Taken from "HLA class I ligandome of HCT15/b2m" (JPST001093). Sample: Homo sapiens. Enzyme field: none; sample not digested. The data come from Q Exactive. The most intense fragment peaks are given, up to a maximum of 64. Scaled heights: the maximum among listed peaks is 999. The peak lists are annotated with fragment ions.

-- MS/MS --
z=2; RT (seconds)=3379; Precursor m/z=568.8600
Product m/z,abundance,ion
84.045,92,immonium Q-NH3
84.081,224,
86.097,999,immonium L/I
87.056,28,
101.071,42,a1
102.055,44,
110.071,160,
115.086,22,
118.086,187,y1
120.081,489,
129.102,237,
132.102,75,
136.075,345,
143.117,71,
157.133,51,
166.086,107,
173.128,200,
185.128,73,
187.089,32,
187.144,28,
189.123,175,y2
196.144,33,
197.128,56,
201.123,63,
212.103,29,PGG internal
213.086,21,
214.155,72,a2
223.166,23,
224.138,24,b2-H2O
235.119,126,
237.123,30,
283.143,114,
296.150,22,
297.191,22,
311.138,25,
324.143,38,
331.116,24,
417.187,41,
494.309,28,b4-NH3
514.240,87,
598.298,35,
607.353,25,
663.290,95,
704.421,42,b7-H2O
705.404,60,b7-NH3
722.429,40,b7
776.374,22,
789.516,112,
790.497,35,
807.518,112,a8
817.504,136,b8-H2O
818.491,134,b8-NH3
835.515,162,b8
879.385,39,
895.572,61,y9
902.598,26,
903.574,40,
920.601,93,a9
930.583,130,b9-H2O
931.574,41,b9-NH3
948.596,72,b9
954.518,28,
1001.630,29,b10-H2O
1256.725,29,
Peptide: QLLRPGGILAV (0.99)
Elemental formula: C52H93N15O13; Mass error: -2.0 ppm; Share of listed intensity explained: 45%; Backbone bonds with an ion: 5 of 10; Protein match: Catechol O-methyltransferase domain-containing protein 1 (COMTD1, Q86VU5); Location: 200-210; Measured neutral mass: 1135.705 Da; Stretches of unproven order: Q1-L2, L3-G7